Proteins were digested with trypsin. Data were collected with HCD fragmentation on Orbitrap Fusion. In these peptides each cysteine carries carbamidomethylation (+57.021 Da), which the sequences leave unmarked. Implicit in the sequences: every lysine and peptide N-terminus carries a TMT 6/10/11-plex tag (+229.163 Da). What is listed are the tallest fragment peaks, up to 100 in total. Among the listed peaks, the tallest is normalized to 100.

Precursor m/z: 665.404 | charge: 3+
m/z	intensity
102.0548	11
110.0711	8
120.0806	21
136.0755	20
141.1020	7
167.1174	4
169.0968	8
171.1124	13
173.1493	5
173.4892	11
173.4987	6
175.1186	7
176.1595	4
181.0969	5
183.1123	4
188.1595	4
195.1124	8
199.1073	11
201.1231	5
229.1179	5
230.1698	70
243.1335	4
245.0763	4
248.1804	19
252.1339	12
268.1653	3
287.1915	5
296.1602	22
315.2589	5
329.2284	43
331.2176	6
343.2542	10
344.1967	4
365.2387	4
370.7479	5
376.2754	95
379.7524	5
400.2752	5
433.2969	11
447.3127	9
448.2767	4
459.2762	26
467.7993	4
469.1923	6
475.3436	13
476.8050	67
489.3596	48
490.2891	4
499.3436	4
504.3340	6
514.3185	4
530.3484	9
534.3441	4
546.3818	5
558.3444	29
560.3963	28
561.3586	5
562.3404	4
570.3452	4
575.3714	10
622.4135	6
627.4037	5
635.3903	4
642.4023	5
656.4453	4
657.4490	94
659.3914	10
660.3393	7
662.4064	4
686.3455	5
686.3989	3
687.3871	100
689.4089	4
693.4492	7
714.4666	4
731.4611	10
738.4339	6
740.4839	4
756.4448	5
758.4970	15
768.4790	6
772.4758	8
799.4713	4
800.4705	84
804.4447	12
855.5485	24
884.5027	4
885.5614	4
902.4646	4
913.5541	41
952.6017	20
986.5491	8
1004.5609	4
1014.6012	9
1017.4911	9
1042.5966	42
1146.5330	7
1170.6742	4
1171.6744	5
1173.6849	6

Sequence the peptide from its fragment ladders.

The precursor m/z of 665.404 at charge 3+ translates to a neutral mass of 1993.190 Da.

y ions, from the C-terminus, starting at water plus a proton (19.018):
y1 376.2754: +357.2576 = K(+229.16)
y2 489.3596: +113.0842 = L/I
y3 560.3963: +71.0367 = A
y4 657.4490: +97.0527 = P
y5 758.4970: +101.0480 = T
y6 855.5485: +97.0515 = P
y7 952.6017: +97.0532 = P
Last y ion to whole peptide (MH+): 1041.60 = a gap, not read here

From a start of one proton (1.007), the b ions read from the N-terminal end:
b1 331.2176: +330.2103 = T with the terminal +229.16
b2 459.2762: +128.0586 = Q
b3 558.3444: +99.0682 = V
b4 687.3871: +129.0427 = E
b5 800.4705: +113.0834 = L/I
b6 913.5541: +113.0836 = L/I
b7 1042.5966: +129.0425 = E

The spectrum is assigned to TQVELLEPPTPALK, calculated mass 1993.187 Da. Telling L from I takes more than these masses.

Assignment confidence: 99%
Peak labels:
102.0548: imm E
141.1020: int PA-CO
167.1174: int PP-CO
169.0968: int PA
171.1124: int PT-CO
181.0969: int PT-H2O
195.1124: int PP
199.1073: int PT
201.1231: int VE-CO
229.1179: int VE
230.1698: cleaved tag
243.1335: int EL
296.1602: int PPT
329.2284: y4++
331.2176: b1
370.7479: y5-H2O++
376.2754: y1
379.7524: y5++
459.2762: b2
467.7993: y7-H2O++
476.8050: y7++
489.3596: y2
530.3484: a3
558.3444: b3
560.3963: y3
657.4490: y4
659.3914: a4
687.3871: b4
740.4839: y5-H2O
758.4970: y5
772.4758: a5
800.4705: b5
855.5485: y6
885.5614: a6
913.5541: b6
952.6017: y7
1014.6012: a7
1042.5966: b7